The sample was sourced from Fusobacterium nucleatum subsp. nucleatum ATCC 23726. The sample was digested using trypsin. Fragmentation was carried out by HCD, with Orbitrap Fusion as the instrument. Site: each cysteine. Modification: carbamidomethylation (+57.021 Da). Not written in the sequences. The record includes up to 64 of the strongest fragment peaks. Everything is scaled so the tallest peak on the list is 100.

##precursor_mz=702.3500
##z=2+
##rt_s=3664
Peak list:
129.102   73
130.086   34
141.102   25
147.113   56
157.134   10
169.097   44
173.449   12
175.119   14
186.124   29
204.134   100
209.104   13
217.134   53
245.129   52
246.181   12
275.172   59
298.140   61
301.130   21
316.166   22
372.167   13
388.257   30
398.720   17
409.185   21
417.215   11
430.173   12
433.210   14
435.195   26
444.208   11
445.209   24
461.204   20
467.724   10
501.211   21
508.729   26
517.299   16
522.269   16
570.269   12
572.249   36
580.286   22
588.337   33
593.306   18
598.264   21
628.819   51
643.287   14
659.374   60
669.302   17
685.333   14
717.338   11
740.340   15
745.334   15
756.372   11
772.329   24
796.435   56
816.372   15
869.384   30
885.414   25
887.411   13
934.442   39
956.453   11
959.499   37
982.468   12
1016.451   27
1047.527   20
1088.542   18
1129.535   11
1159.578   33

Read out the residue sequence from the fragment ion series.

Precursor m/z = 702.3500, charge = 2+, neutral mass = 1402.685 Da.

The y ladder begins at 19.018 (water plus a proton) and is read from the C-terminus:
y1 147.113: +128.095 = K
y2 204.134: +57.021 = G
y3 275.172: +71.038 = A
y4 388.257: +113.085 = L/I
y5 517.299: +129.042 = E
y6 588.337: +71.038 = A
y7 659.374: +71.037 = A
y8 796.435: +137.061 = H
y9 959.499: +163.064 = Y
y10 1088.542: +129.043 = E
y11 1159.578: +71.036 = A
Step from the last y ion to MH+: 244.11 = a gap, perhaps F + P, or L/I + M

Here is the b series, read from the N-terminus and starting from a proton (1.007):
b2 245.129: +244.122 = a gap, perhaps F + P, or L/I + M
b3 316.166: +71.037 = A
b4 445.209: +129.043 = E
b6 745.334: +300.125 = a gap, perhaps H + Y, or N + W
b7 816.372: +71.038 = A
b8 887.411: +71.039 = A
b9 1016.451: +129.040 = E
b10 1129.535: +113.084 = L/I
From the end of the b ladder to the whole peptide (MH+, less water): 256.15 = a gap, perhaps K + Q

Together the steps give {244.122}AEYHAAELAGK, with each open stretch written as its mass. Mass does not tell L from I, so L stands for either.

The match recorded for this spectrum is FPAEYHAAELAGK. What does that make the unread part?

The gap of 244.122 is FP, calculated 244.121.
The peptide's calculated mass is 1402.688 Da.

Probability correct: 99%
Ions assigned: y1-H2O = 129.102; y1-NH3 = 130.086; int(PA-CO) = 141.102; y1 = 147.113; int(PA) = 169.097; y2-H2O = 186.124; y2 = 204.134; int(HA) = 209.104; a2 = 217.134; b2 = 245.129; y3 = 275.172; int(PAE) = 298.140; int(YH) = 301.130; b3 = 316.166; int(YHA) = 372.167; y4 = 388.257; y8²⁺ = 398.720; int(HAAE) = 409.185; a4 = 417.215; int(EYH) = 430.173; b8²⁺ = 444.208; b4 = 445.209; int(PAEY) = 461.204; int(AEYH) = 501.211; b9²⁺ = 508.729; y5 = 517.299; y6 = 588.337; int(PAEYH) = 598.264; y12²⁺ = 628.819; y7 = 659.374; int(PAEYHA) = 669.302; a6 = 717.338; b6 = 745.334; y8 = 796.435; b7 = 816.372; b8 = 887.411; y9 = 959.499; b9 = 1016.451; y10 = 1088.542; b10 = 1129.535; y11 = 1159.578